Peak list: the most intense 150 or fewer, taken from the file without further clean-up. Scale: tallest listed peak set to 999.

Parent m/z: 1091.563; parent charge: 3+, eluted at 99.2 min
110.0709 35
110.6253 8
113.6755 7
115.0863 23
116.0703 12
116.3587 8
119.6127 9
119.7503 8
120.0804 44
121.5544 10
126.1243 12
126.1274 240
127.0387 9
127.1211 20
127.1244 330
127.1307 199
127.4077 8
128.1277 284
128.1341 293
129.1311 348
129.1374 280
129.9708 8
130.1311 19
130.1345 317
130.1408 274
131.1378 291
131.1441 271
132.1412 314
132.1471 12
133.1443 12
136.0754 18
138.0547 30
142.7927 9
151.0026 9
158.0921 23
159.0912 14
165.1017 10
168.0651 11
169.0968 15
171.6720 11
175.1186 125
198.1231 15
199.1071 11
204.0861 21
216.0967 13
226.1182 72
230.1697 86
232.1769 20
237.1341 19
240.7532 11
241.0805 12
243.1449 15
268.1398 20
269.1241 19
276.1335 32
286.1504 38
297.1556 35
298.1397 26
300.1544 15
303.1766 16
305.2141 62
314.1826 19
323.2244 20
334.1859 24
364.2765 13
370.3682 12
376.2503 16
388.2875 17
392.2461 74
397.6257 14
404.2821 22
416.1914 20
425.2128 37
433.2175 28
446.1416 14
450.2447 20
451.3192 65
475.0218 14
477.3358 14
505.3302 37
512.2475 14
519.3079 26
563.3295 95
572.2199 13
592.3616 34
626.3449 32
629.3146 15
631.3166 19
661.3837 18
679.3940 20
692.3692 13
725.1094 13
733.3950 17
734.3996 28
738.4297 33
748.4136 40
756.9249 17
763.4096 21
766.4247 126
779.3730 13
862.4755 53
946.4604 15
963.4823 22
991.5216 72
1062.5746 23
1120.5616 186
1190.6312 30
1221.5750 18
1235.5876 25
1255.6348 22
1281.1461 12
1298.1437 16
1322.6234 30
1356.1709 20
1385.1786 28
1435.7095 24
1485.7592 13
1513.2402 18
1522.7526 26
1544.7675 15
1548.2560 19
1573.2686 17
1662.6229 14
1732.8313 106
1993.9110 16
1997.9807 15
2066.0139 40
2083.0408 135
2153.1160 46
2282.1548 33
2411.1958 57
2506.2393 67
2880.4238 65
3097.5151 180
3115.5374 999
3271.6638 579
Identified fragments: reporter = 129.1311 | reporter = 127.1244 | reporter = 130.1345 | reporter = 132.1412 | reporter = 128.1341 | reporter = 131.1378 | reporter = 128.1277 | reporter = 129.1374 | reporter = 130.1408 | reporter = 131.1441 | reporter = 126.1274 | reporter = 127.1307 | y9 = 1120.5616 | y18 = 2083.0408 | b5 = 766.4247 | y1 = 175.1186 | y15 = 1732.8313 | y4 = 563.3295 | b1 = 392.2461 | intact tag = 305.2141 | b20 = 2411.1958 | y7 = 862.4755 | b18 = 2153.1160 | immonium F = 120.0804 | b5-H2O = 748.4136 | y18-NH3 = 2066.0139 | y2-NH3 = 286.1504 | int PQAQ = 425.2128 | b2 = 505.3302 | int PQA = 297.1556 | b3 = 592.3616 | a5 = 738.4297 | b19 = 2282.1548 | y11 = 1322.6234 | b9 = 1190.6312 | y3-NH3 = 433.2175 | int PAE = 298.1397 | y10 = 1235.5876 | y12 = 1435.7095 | y1-NH3 = 158.0921 | b8 = 1062.5746 | b21^2 = 1255.6348 | y6 = 763.4096 | reporter = 127.1211 | y3 = 450.2447 | b4 = 679.3940 | reporter = 130.1311 | b4-H2O = 661.3837 | y2 = 303.1766 | int EVA = 300.1544 | a2 = 477.3358 | y5 = 692.3692 | b25^2 = 1485.7592 | reporter = 132.1471 | reporter = 133.1443 | reporter = 126.1243
Likeliest peptide: (+304.21)-SLSSSPQAQPPRPAELSDEEVAELFQR (very high, 99%)
Mods: a TMTpro tag on the N-terminus | Matched intensity: 61% | Source protein: GRIP1-associated protein 1 (Gripap1, Q8VD04) | Position in protein: 653-679 | Precursor neutral mass: 3271.667 Da

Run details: Taxonomy: Mus musculus. The sample: material: chondrocytes; extract: total protein (unenriched); fraction: 06. The protein sample was treated with trypsin for digestion. The instrument used was Orbitrap Fusion Lumos.